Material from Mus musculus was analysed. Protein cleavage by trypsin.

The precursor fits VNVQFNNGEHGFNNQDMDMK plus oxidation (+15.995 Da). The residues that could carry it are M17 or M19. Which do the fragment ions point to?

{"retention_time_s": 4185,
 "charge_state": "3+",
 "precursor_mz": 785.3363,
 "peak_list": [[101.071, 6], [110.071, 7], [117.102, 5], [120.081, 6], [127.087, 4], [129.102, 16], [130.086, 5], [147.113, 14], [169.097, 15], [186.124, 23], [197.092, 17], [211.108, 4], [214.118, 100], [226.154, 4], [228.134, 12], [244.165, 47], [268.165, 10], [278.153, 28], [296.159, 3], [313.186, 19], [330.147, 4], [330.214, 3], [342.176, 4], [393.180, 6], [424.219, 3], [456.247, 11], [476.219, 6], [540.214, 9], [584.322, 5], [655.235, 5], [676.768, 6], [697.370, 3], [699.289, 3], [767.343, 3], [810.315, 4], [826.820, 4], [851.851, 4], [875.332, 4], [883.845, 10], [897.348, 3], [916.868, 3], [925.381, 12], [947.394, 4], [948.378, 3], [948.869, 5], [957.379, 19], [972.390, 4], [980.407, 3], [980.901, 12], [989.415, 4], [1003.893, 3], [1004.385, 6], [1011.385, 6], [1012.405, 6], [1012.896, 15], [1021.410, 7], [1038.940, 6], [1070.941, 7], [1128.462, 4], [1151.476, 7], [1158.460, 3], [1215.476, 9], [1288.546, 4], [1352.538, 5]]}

The peptide is VNVQFNNGEHGFNNQDM[+15.9949]DMK; the site is M17. With the modification on M17 there is a fit to y2 at 278.153 and y3 at 393.180; with it on M19 there is not.

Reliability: 98%
Ion assignments:
ion	m/z
immonium Q	101.071
immonium H	110.071
immonium F	120.081
y1-H2O	129.102
y1-NH3	130.086
y1	147.113
a2	186.124
y3^2+	197.092
b2	214.118
internal VQ	228.134
y2	278.153
b3-NH3	296.159
b3	313.186
internal NVQ	342.176
y3	393.180
b4-NH3	424.219
y4-CH4SO	476.219
y4	540.214
y5	655.235
y11^2+	676.768
y14^2+	826.820
y15-CH4SO^2+	851.851
y15-NH3^2+	875.332
y15^2+	883.845
y7	897.348
y16-CH4SO^2+	925.381
y16-H2O^2+	948.378
y16-NH3^2+	948.869
y16^2+	957.379
y17-CH4SO^2+	989.415
y8	1011.385
y17-H2O^2+	1012.405
y17-NH3^2+	1012.896
y17^2+	1021.410
y18-CH4SO^2+	1038.940
y18^2+	1070.941
y10-CH4SO	1151.476
y9	1158.460
y10	1215.476
y11	1352.538